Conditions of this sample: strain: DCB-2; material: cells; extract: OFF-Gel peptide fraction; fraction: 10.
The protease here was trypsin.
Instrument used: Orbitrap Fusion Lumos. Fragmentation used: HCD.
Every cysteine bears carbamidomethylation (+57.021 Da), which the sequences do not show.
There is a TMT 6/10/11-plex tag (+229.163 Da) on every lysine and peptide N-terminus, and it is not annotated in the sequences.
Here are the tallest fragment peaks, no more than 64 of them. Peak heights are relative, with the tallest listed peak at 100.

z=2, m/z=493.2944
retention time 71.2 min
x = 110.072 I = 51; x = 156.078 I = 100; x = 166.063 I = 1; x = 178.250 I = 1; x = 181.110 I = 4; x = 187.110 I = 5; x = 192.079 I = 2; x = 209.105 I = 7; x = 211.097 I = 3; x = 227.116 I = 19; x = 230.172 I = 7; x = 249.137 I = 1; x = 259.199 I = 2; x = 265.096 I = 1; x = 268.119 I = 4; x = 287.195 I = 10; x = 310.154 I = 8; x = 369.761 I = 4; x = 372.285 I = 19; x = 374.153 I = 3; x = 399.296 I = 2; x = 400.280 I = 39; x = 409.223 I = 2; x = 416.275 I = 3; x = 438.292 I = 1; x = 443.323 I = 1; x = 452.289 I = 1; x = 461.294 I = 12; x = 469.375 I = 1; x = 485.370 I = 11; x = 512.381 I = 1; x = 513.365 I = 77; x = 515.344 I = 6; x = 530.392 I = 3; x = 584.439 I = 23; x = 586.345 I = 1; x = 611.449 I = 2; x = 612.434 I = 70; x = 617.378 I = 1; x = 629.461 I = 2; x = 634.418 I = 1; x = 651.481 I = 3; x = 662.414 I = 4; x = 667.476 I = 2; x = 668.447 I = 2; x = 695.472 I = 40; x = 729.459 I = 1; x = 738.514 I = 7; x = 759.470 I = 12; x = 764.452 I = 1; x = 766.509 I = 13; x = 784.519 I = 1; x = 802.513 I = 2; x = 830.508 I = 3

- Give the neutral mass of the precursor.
  First m/z − 1.00728, then × 2: 984.574 Da.

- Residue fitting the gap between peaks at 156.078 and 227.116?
  The match is alanine (A): gap 71.038, residue mass 71.037.

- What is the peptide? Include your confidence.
  GILVM(+15.99)AH (99%)

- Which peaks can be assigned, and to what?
  imm(H) (110.072) | y_1 (156.078) | y_2-H2O (209.105) | y_2 (227.116) | whole tag (230.172) | a_1 (259.199) | b_1 (287.195) | y_3-CH4SO (310.154) | a_2 (372.285) | y_3 (374.153) | b_2 (400.280) | y_4-CH4SO (409.223) | p-CH4SO++ (461.294) | a_3 (485.370) | b_3 (513.365) | a_4 (584.439) | b_4 (612.434) | b_5-CH4SO (695.472) | b_5 (759.470) | b_6-CH4SO (766.509) | a_6 (802.513) | b_6 (830.508)